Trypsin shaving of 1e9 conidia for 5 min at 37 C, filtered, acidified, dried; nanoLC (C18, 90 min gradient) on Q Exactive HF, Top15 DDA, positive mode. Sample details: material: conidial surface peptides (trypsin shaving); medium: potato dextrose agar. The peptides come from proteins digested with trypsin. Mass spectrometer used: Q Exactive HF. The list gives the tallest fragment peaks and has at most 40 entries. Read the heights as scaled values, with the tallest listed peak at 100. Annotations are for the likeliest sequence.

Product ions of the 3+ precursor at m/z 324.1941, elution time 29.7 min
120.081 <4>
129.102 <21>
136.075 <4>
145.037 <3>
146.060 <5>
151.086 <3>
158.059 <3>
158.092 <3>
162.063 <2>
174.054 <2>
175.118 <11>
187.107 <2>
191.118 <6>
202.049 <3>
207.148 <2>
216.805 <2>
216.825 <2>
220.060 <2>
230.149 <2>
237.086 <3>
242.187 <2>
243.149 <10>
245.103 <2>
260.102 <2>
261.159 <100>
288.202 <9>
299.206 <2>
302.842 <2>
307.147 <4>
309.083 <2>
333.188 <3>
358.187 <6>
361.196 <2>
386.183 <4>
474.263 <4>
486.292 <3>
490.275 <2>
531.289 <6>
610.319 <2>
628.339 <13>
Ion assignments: 175.118 = y1 | 288.202 = y2 | 474.263 = y4 | 531.289 = y5 | 628.339 = y6 | 242.187 = b2 | 158.092 = y1-NH3 | 610.319 = y6-H2O | 333.188 = b7-H2O²⁺
First choice: IKTPGGELR (high, 99%)
Molecular formula: C42H75N13O13
Precursor mass error: -0.3 ppm
Explained intensity: 21%
Cleavages seen: 6 of 8
Precursor neutral mass: 969.560 Da
Cleavage: one end was not made by the enzyme
Stretches of unproven order: I1-K2, G6-E7